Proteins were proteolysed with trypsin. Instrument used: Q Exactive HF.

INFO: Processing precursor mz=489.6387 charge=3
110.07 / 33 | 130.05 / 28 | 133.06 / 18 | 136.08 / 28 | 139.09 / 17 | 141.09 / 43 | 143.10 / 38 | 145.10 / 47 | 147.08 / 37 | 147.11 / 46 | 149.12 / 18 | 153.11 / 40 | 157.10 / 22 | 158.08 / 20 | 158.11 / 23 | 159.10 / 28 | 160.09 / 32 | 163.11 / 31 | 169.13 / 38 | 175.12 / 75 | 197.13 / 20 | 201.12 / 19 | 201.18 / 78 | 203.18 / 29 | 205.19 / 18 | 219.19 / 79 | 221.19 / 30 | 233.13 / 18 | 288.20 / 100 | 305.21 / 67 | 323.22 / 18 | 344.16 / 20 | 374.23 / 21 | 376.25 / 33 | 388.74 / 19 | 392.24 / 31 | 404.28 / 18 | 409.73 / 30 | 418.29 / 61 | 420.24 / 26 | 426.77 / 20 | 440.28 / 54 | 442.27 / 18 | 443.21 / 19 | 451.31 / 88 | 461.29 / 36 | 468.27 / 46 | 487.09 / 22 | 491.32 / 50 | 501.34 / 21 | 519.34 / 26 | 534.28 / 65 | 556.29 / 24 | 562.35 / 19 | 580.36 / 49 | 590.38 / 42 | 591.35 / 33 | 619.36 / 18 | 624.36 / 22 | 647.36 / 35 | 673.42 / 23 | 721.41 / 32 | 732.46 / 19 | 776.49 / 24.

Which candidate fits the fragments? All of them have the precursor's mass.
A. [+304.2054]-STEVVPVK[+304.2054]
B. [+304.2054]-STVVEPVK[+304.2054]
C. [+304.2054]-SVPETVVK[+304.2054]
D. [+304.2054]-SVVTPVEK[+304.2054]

D, peptide [+304.2054]-SVVTPVEK[+304.2054]. The b and y ions that match come to 3 for A, 4 for B, 4 for C and 7 for D.

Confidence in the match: firm
Labelled peaks: {"y1": 451.31, "y2": 580.36, "y4": 776.49, "y4^2+": 388.74, "b1": 392.24, "b2": 491.32, "b3": 590.38, "y2-18": 562.35, "b4-18": 673.42}